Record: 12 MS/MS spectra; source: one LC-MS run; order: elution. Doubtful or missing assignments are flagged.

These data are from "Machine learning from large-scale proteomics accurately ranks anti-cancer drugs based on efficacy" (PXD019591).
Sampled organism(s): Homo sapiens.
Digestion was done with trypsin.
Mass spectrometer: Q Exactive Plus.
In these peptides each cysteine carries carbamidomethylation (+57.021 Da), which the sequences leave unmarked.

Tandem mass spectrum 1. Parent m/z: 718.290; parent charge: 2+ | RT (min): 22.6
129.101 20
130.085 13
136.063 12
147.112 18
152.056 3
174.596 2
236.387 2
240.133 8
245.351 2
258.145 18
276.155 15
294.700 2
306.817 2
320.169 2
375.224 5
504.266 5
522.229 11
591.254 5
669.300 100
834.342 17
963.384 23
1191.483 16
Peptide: YRSDS[Phospho]QDEVEK
Reliability: 0.98
Alternatives: -
Formula: C55H87N16O27P; Calculated monoisotopic mass: 1434.5664 Da; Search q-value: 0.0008; From protein: Mitochondrial fission regulator 1 (MTFR1, Q15390)
Peak assignments: 147.112 y1; 276.155 y2; 375.224 y3; 504.266 y4; 320.169 b2; 522.229 b4; 129.101 y1-H2O; 130.085 y1-NH3; 258.145 y2-H2O; 591.254 b5-H3PO4; 834.342 b7-H3PO4; 963.384 b8-H3PO4; 1191.483 b10-H3PO4; 669.300 precursor-H3PO4++

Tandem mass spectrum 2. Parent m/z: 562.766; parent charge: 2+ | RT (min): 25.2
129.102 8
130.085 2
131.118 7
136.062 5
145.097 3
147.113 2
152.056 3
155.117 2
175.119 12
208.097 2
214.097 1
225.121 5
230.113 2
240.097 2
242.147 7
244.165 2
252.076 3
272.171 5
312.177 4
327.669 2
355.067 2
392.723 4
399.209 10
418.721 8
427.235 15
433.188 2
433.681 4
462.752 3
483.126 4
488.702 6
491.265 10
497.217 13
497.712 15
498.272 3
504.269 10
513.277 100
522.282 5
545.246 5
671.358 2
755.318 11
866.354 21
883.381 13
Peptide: IQQY[Phospho]ISHR
Reliability: 0.98
Alternatives: -
Formula: C46H74N15O16P; Calculated monoisotopic mass: 1123.5176 Da; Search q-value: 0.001; From protein: Endoribonuclease LACTB2 (LACTB2, Q53H82)
Peak assignments: 175.119 y1; 312.177 y2; 399.209 y3; 755.318 y5; 883.381 y6; 242.147 b2; 866.354 y6-NH3; 433.188 y6-H2O++; 433.681 y6-NH3++; 497.217 y7-H2O++; 497.712 y7-NH3++; 225.121 b2-NH3

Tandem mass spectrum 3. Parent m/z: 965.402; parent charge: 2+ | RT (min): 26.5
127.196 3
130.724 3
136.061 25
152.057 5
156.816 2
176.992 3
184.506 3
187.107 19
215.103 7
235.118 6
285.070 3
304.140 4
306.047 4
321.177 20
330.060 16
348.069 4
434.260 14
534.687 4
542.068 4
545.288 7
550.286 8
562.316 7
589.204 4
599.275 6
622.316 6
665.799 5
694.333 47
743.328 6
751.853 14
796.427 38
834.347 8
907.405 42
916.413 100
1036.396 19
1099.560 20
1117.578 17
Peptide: DVDDGSGSPHS[Phospho]PHQLSSK
Reliability: 0.65
Alternatives: DVDDGSGS[Phospho]PHSPHQLSSK (0.35)
From protein: Serine/threonine-protein kinase WNK1 (WNK1, Q9H4A3)
Peak assignments for the first candidate: 321.177 y3; 434.260 y4; 562.316 y5; 796.427 y7; 599.275 y10++; 743.328 y14++; 215.103 b2; 589.204 b6; 545.288 y5-NH3; 1099.560 y10-H3PO4; 550.286 y10-H3PO4++; 622.316 y12-H3PO4++; 694.333 y14-H3PO4++; 751.853 y15-H3PO4++; 1036.396 b11-H3PO4; 187.107 a2; 916.413 precursor-H3PO4++; 235.118 int. PH

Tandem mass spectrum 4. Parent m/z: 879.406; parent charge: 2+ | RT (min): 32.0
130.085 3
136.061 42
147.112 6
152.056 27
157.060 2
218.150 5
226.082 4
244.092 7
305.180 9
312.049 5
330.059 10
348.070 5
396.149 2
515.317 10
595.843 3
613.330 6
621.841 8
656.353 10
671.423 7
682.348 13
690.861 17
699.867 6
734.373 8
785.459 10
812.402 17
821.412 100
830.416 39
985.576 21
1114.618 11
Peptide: SSSSS[Phospho]QESLNRPLSAK
Reliability: 0.85
Alternatives: SSSS[Phospho]SQESLNRPLSAK (0.05)
Formula: C67H117N22O31P; Calculated monoisotopic mass: 1756.7993 Da; From protein: CLIP-associating protein 1 (CLASP1, Q7Z460)
Peak assignments for the first candidate: 147.112 y1; 218.150 y2; 305.180 y3; 515.317 y5; 671.423 y6; 785.459 y7; 985.576 y9; 1114.618 y10; 621.841 y11++; 130.085 y1-NH3; 613.330 y11-NH3++; 656.353 y12-H3PO4++; 699.867 y13-H3PO4++; 157.060 b2-H2O; 244.092 b3-H2O; 830.416 precursor-H3PO4++

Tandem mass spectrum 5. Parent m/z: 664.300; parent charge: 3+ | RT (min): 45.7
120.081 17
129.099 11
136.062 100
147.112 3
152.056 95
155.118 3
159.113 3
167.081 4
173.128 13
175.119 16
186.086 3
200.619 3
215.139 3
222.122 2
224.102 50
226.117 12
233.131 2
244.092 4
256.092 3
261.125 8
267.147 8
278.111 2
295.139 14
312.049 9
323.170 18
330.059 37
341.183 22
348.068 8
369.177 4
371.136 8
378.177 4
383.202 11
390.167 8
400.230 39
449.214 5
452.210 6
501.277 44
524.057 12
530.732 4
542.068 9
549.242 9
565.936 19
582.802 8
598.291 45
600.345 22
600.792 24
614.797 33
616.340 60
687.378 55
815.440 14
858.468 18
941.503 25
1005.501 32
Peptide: [Gln->pyro-Glu]-QGSITS[Phospho]PQANEQSVTPQR
Reliability: 0.60
Alternatives: [Gln->pyro-Glu]-QGSIT[Phospho]SPQANEQSVTPQR (0.30)
From protein: Serine/arginine repetitive matrix protein 2 (SRRM2, Q9UQ35)
Peak assignments for the first candidate: 175.119 y1; 400.230 y3; 200.619 y3++; 501.277 y4; 600.345 y5; 687.378 y6; 815.440 y7; 256.092 b3; 369.177 b4; 383.202 y3-NH3; 452.210 b5-H2O; 341.183 a4

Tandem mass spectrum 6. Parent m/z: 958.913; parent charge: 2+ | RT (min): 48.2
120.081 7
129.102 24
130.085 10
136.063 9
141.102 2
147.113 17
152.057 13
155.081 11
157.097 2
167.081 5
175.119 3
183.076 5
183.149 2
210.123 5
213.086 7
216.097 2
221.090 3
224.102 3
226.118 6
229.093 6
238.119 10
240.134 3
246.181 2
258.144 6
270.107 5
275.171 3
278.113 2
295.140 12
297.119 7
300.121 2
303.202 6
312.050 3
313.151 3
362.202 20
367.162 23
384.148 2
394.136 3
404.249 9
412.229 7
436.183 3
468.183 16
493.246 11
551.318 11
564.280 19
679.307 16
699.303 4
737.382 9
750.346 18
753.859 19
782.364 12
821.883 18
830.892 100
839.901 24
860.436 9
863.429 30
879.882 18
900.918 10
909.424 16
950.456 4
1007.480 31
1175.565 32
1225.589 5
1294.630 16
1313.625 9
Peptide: GTPGPDSSGSLGS[Phospho]GEFTGVK
Reliability: 0.70
Alternatives: GTPGPDS[Phospho]SGSLGSGEFTGVK (0.15); GTPGPDSSGS[Phospho]LGSGEFTGVK (0.10)
From protein: Epidermal growth factor receptor substrate 15-like 1 (EPS15L1, Q9UBC2)
Peak assignments for the first candidate: 147.113 y1; 246.181 y2; 303.202 y3; 404.249 y4; 551.318 y5; 737.382 y7; 879.882 y18++; 313.151 b4; 129.102 y1-H2O; 130.085 y1-NH3; 863.429 y9-H3PO4; 1294.630 y14-H3PO4; 753.859 y16-H3PO4++; 782.364 y17-H3PO4++; 830.892 y18-H3PO4++; 238.119 b3-H2O; 295.140 b4-H2O; 155.081 int. PG; 157.097 int. GV; 213.086 int. PD; 240.134 int. GSL-H2O; 258.144 int. GSL; 270.107 int. GPD; 300.121 int. PDS; 367.162 int. PGPD; 120.081 imm. F

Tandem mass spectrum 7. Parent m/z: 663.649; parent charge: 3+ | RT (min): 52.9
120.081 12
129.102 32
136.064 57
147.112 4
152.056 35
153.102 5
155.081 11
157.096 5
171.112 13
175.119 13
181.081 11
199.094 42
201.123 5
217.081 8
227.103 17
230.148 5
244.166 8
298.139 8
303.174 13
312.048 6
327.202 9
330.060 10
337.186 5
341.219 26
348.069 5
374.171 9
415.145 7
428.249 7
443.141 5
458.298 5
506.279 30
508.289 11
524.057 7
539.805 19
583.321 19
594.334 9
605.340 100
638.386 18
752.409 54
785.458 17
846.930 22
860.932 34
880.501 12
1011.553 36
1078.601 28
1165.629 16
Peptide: TPS[Phospho]SEEISPTKFPGLYR
Reliability: 0.50
Alternatives: TPSS[Phospho]EEISPTKFPGLYR (0.40); T[Phospho]PSSEEISPTKFPGLYR (0.05)
From protein: RalA-binding protein 1 (RALBP1, Q15311)
Peak assignments for the first candidate: 175.119 y1; 508.289 y4; 605.340 y5; 303.174 y5++; 752.409 y6; 880.501 y7; 1078.601 y9; 539.805 y9++; 1165.629 y10; 583.321 y10++; 846.930 y15-H3PO4++; 171.112 a2; 155.081 int. PG; 201.123 int. IS; 217.081 int. SE; 230.148 int. TK; 327.202 int. PTK; 120.081 imm. F

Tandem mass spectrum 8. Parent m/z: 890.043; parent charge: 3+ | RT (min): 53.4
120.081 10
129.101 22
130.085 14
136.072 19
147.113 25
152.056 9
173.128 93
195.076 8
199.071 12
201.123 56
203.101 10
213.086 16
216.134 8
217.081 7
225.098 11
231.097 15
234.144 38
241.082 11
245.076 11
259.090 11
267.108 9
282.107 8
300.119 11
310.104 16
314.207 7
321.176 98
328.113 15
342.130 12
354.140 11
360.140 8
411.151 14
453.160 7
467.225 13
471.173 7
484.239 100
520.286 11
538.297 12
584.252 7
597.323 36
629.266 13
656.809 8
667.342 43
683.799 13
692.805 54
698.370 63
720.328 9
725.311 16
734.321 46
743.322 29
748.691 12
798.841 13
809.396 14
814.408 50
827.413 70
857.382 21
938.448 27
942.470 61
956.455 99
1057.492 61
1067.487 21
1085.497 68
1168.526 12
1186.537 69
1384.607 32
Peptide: SLLSHEFQDET[Phospho]DTEEETLYSSK
Reliability: 0.70
Alternatives: SLLSHEFQDETDT[Phospho]EEETLYSSK (0.30)
From protein: Carboxypeptidase D (CPD, O75976)
Peak assignments for the first candidate: 147.113 y1; 234.144 y2; 321.176 y3; 484.239 y4; 597.323 y5; 698.370 y6; 827.413 y7; 956.455 y8; 1085.497 y9; 201.123 b2; 314.207 b3; 538.297 b5; 667.342 b6; 814.408 b7; 942.470 b8; 1057.492 b9; 1186.537 b10; 129.101 y1-H2O; 130.085 y1-NH3; 216.134 y2-H2O; 809.396 y7-H2O; 938.448 y8-H2O; 1067.487 y9-H2O; 520.286 b5-H2O; 1168.526 b10-H2O; 1384.607 b12-H3PO4; 692.805 b12-H3PO4++; 743.322 b13-H3PO4++; 173.128 a2; 857.382 precursor-H3PO4+++; 199.071 int. DT-H2O; 203.101 int. TE-CO; 213.086 int. TE-H2O; 217.081 int. DT; 225.098 int. SH; 231.097 int. TE; 241.082 int. EE-H2O; 245.076 int. DE; 259.090 int. EE; 267.108 int. HE; 342.130 int. TEE-H2O; 354.140 int. SHE; 360.140 int. TEE; 467.225 int. LSHE; 120.081 imm. F

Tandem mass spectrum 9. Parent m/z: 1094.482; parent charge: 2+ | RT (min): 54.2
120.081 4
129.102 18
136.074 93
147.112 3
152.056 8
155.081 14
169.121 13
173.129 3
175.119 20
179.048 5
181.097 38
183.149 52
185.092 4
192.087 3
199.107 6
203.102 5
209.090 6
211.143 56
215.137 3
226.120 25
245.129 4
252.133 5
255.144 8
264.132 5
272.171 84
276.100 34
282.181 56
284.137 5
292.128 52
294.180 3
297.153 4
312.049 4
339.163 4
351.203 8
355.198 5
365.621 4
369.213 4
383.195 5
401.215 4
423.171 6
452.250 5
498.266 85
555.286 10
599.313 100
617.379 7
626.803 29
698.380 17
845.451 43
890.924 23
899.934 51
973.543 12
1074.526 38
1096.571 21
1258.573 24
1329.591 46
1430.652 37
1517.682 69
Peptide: YQPLASTAS[Phospho]DNDFVTPEPR
Reliability: 0.99
Alternatives: -
Formula: C92H139N24O36P; Calculated monoisotopic mass: 2186.9521 Da; From protein: Condensin complex subunit 1 (NCAPD2, Q15021)
Peak assignments: 175.119 y1; 272.171 y2; 401.215 y3; 498.266 y4; 599.313 y5; 698.380 y6; 845.451 y7; 1074.526 y9; 292.128 b2; 255.144 y2-NH3; 1258.573 y11-H3PO4; 1329.591 y12-H3PO4; 1430.652 y13-H3PO4; 1517.682 y14-H3PO4; 899.934 y17-H3PO4++; 555.286 b5-H2O; 264.132 a2; 181.097 int. TP-H2O; 183.149 int. PL-CO; 199.107 int. TP; 211.143 int. PL; 226.120 int. QP; 282.181 int. PLA; 369.213 int. PLAS; 120.081 imm. F; 136.074 imm. Y

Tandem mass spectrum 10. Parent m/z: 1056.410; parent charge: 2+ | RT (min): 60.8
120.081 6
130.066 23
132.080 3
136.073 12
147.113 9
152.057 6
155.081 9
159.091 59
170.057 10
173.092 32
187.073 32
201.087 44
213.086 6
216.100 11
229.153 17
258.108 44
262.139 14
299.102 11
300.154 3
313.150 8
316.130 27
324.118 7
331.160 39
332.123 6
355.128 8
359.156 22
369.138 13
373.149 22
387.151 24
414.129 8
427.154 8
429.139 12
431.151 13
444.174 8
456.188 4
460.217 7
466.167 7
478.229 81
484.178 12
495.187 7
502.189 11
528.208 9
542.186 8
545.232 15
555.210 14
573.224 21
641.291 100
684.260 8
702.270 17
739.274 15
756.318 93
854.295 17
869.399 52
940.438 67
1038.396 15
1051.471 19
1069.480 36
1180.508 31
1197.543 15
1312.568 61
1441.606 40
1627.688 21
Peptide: AEGEWEDQEALDYFS[Phospho]DK
Reliability: 0.99
Alternatives: -
Formula: C89H123N20O38P; Calculated monoisotopic mass: 2110.8045 Da; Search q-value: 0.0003; From protein: Bcl-2-associated transcription factor 1 (BCLAF1, Q9NYF8)
Peak assignments: 147.113 y1; 262.139 y2; 429.139 y3; 739.274 y5; 854.295 y6; 201.087 b2; 258.108 b3; 387.151 b4; 573.224 b5; 702.270 b6; 331.160 y3-H3PO4; 478.229 y4-H3PO4; 641.291 y5-H3PO4; 756.318 y6-H3PO4; 869.399 y7-H3PO4; 940.438 y8-H3PO4; 1069.480 y9-H3PO4; 1197.543 y10-H3PO4; 1312.568 y11-H3PO4; 1441.606 y12-H3PO4; 1627.688 y13-H3PO4; 369.138 b4-H2O; 684.260 b6-H2O; 173.092 a2; 359.156 a4; 545.232 a5; 300.154 int. ALD; 316.130 int. EW; 373.149 int. GEW; 444.174 int. DQEA; 502.189 int. EGEW; 120.081 imm. F; 136.073 imm. Y; 159.091 imm. W

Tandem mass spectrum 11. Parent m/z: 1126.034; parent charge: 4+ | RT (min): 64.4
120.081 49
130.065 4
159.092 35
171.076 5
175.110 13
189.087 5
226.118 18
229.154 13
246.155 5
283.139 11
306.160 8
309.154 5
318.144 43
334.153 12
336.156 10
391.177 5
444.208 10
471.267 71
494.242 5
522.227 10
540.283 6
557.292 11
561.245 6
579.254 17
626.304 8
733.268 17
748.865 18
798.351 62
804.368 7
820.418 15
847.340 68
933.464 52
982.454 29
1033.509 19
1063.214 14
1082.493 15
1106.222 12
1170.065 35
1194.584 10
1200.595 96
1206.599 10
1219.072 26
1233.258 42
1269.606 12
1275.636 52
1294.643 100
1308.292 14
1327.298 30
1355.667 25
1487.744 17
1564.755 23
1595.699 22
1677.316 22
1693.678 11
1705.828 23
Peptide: STFWGPQPWEGRPPATGLVSWAEPEQRPEASVQFGS[Phospho]PQAR
Reliability: 0.85
Alternatives: -
Formula: C200H291N56O62P; Calculated monoisotopic mass: 4500.1077 Da; From protein: Transmembrane protein C16orf54 (C16orf54, Q6UWD8)
Peak assignments: 246.155 y2; 471.267 y4; 982.454 y17++; 1082.493 y19++; 1233.258 y33+++; 1308.292 y35+++; 1327.298 y36+++; 189.087 b2; 336.156 b3; 522.227 b4; 579.254 b5; 804.368 b7; 1269.606 b23++; 540.283 y5-H3PO4; 1355.667 y13-H3PO4; 820.418 y15-H3PO4++; 933.464 y17-H3PO4++; 1033.509 y19-H3PO4++; 1170.065 y21-H3PO4++; 1487.744 y28-H3PO4++; 171.076 b2-H2O; 318.144 b3-H2O; 561.245 b5-H2O; 1564.755 b28-NH3++; 494.242 a4; 226.118 int. PQ; 283.139 int. GPQ; 306.160 int. FW-CO; 334.153 int. FW; 391.177 int. FWG; 626.304 int. PWEGR; 120.081 imm. F; 159.092 imm. W

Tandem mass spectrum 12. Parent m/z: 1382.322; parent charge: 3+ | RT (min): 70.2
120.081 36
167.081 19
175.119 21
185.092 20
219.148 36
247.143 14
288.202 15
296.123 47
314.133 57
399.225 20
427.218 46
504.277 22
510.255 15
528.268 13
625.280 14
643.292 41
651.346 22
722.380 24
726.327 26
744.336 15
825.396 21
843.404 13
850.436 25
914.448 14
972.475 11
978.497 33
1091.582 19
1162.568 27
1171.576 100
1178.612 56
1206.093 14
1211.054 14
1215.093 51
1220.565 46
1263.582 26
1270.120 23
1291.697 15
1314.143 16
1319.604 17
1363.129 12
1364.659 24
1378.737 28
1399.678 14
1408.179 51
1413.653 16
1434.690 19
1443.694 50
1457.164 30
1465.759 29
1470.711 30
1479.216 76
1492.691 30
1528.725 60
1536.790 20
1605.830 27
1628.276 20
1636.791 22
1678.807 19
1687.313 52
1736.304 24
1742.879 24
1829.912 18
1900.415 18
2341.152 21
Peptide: VFPSEITDTVAASTAQSPGMNLSHS[Phospho]ASSLSLQQAFSELR
Reliability: 0.95
Alternatives: VFPSEITDTVAASTAQSPGMNLS[Phospho]HSASSLSLQQAFSELR (0.05)
Formula: C174H279N48O65PS; Calculated monoisotopic mass: 4143.9460 Da; From protein: Serine/threonine-protein kinase WNK1 (WNK1, Q9H4A3)
Peak assignments for the first candidate: 175.119 y1; 288.202 y2; 504.277 y4; 651.346 y5; 722.380 y6; 850.436 y7; 978.497 y8; 1091.582 y9; 1178.612 y10; 1291.697 y11; 1378.737 y12; 1465.759 y13; 1536.790 y14; 1220.565 y22++; 247.143 b2; 1605.830 y15-H3PO4; 843.404 y15-H2O++; 1742.879 y16-H3PO4; 1829.912 y17-H3PO4; 1171.576 y22-H3PO4++; 1215.093 y23-H3PO4++; 1319.604 y24-NH3++; 219.148 a2; 167.081 int. PS-H2O; 185.092 int. PS; 296.123 int. PSE-H2O; 314.133 int. PSE; 427.218 int. PSEI; 528.268 int. PSEIT; 643.292 int. PSEITD; 120.081 imm. F